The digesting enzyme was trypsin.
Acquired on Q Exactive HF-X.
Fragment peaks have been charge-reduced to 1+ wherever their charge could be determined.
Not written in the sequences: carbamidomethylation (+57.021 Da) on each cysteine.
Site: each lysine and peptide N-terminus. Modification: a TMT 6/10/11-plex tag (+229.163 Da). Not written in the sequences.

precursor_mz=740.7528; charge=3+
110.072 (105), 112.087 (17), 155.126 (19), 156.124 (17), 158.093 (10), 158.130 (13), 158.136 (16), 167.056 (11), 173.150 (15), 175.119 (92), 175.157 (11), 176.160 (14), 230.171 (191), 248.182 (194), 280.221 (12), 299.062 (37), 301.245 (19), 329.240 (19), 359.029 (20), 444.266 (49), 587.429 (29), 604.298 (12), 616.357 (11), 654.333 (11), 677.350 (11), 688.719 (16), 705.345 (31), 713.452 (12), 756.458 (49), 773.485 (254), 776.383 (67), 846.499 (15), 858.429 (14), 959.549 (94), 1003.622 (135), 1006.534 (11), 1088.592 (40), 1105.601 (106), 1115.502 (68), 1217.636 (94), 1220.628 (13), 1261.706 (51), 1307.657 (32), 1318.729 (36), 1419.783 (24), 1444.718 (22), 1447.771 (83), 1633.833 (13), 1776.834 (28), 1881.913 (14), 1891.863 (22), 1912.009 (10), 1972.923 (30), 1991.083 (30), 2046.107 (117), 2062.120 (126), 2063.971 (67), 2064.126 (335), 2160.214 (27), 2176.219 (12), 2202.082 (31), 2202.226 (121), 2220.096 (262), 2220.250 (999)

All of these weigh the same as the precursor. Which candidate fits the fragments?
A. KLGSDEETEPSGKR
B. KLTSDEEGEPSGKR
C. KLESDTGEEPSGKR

B, which is KLTSDEEGEPSGKR. Matched b and y ions per candidate: 7 for A, 11 for B and 8 for C.

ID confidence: firm, 99%
Assignments:
| m/z | ion |
|---|---|
| 2220.250 | precursor |
| 773.485 | y5 |
| 230.171 | intact tag |
| 1003.622 | b5 |
| 959.549 | y7 |
| 1217.636 | y9 |
| 175.119 | y1 |
| 1447.771 | b9 |
| 1261.706 | b7 |
| 756.458 | y5-NH3 |
| 1088.592 | y8 |
| 1318.729 | b8 |
| 587.429 | b1 |
| 1419.783 | a9 |
| 112.087 | imm(R-NH3) |
| 1633.833 | y13 |
| 158.093 | y1-NH3 |